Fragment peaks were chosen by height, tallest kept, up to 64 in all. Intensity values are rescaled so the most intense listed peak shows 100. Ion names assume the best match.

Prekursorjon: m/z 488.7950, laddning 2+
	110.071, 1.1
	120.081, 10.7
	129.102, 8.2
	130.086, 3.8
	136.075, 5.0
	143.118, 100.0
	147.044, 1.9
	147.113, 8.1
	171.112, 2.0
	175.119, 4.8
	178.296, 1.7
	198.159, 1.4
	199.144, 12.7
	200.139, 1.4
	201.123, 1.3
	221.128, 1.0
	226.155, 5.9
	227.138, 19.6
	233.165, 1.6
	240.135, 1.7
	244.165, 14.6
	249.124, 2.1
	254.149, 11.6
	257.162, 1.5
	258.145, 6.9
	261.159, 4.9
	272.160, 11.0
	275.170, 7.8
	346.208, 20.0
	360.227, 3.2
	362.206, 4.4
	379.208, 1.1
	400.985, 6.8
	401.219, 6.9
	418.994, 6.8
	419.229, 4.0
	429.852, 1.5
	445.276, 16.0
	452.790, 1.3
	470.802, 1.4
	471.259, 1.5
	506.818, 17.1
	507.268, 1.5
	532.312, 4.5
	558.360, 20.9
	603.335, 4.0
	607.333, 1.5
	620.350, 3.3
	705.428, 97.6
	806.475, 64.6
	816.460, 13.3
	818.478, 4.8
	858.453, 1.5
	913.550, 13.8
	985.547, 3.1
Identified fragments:
m/z 147.11: y1 +K
m/z 275.17: y2 +Q
m/z 346.21: y3 +A
m/z 445.28: y4 +V
m/z 558.36: y5 +L
m/z 705.43: y6 +F
m/z 806.48: y7 +T
m/z 171.11: b1 +[Carbamidomethyl]-L
m/z 272.16: b2 +T
m/z 419.23: b3 +F
m/z 532.31: b4 +L
m/z 129.10: y1-18
m/z 130.09: y1-17
m/z 257.16: y2-18
m/z 258.15: y2-17
m/z 254.15: b2-18
m/z 401.22: b3-18
m/z 143.12: a1
m/z 244.17: a2
m/z 221.13: internal TF-28
m/z 233.17: internal FL-28
m/z 249.12: internal TF
m/z 261.16: internal FL
m/z 360.23: internal FLV
m/z 362.21: internal TFL
m/z 120.08: imm F
Putative IDs:
1. [Carbamidomethyl]-LTFLVAQK (0.85)
2. another sequence or form (0.15)
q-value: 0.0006
Taxon: Homo sapiens
Measured neutral mass: 975.575 Da
Stretches of unproven order: none

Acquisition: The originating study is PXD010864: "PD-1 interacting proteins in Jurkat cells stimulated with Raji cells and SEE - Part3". Taxonomy: Homo sapiens. The sample: strain: Jurkat T cells with Raji B cells; material: cell lysate; extract: Strep-Tactin affinity purification of PD-1 complexes. The digestion used trypsin. The measurements were made on Orbitrap Fusion Lumos. Fragment peaks have been charge-reduced to 1+ wherever their charge could be determined.